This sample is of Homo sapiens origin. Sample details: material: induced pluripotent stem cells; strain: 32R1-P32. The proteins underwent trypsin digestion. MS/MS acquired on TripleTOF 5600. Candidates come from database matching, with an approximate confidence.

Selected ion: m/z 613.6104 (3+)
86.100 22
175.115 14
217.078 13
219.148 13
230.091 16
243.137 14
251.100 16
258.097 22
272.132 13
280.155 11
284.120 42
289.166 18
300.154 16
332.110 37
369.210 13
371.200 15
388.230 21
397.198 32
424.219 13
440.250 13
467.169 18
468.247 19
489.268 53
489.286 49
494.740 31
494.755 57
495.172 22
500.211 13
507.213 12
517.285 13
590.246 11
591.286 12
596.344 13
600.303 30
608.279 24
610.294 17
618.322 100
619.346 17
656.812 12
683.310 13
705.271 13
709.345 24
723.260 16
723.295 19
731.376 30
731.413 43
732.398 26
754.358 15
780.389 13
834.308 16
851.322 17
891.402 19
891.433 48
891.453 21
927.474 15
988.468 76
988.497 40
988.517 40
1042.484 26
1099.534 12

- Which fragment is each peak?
  * 618.322 = y5
* 494.755 = y8²⁺
* 489.286 = y4
* 891.433 = y7
* 731.413 = y6
* 988.497 = y8
* 332.110 = b3
* 600.303 = y5-H2O
* 495.172 = b4
* 388.230 = y3
* 723.295 = b6
* 289.166 = y2
* 834.308 = b7-NH3
* 371.200 = y3-NH3
* 754.358 = y12²⁺
* 243.137 = int(LE)
* 217.078 = b2
* 705.271 = b6-H2O
* 272.132 = y2-NH3
* 507.213 = int(DDYL)
* 1099.534 = y9-NH3
* 590.246 = b5-H2O

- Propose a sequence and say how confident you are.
  TDDYLDQPC(cam)LETVNR
Est. probability: 0.99

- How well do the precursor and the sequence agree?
  We calculate m/z 613.6124, so the error is -3.2 ppm.

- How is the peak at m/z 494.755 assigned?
  m/z 494.755, ion y8²⁺, the last 8 residues (PCLETVNR), charge 2+.

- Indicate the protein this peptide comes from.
  Rab GDP dissociation inhibitor alpha (GDI1, P31150), residues 194 to 208.